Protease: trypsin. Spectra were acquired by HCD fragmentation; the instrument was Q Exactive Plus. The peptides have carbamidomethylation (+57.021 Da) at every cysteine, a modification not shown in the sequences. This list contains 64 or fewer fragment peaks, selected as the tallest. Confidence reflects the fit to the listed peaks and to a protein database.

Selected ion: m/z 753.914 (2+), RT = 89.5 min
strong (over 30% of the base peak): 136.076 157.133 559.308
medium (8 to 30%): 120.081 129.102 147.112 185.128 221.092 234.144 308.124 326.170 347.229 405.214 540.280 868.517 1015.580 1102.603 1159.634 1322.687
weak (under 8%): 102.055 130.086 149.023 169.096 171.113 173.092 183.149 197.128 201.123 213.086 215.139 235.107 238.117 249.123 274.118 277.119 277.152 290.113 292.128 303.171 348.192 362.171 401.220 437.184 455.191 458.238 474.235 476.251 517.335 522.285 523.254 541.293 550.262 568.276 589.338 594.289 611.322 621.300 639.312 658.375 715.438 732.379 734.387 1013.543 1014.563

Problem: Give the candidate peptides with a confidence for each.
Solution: ALYGSFLPVPDLSK 99%

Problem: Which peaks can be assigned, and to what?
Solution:
ion	m/z
y5	559.308
Imm-Y	136.076
a2	157.133
y11	1159.634
y8	868.517
b2	185.128
Imm-F	120.081
y9	1015.580
b4	405.214
y3	347.229
y10	1102.603
y1	147.112
y2	234.144
int. PDL	326.170
y1-H2O	129.102
y12	1322.687
int. YG	221.092
int. YGS	308.124
b6-H2O	621.300
y5-H2O	541.293
b6	639.312
b3	348.192
b5-H2O	474.235
y6	658.375
int. GSF-H2O	274.118
y1-NH3	130.086
int. YGS-H2O	290.113
b7-H2O	734.387
int. GSF	292.128
int. PD	213.086
int. PV	197.128
int. YGSF	455.191
int. LY	277.152
int. LS	201.123
a6	611.322
int. SF	235.107

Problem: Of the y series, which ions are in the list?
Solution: y1, y2, y3, y5, y6, y8, y9, y10, y11 and y12.

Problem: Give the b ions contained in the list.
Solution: b2, b3, b4 and b6.

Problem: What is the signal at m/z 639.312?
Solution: The peak at m/z 639.312 is b6: the first 6 residues (ALYGSF), charge 1+.

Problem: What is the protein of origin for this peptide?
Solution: Urease (MARPO_0026s0042, A0A2R6XAR1), residues 110 to 123.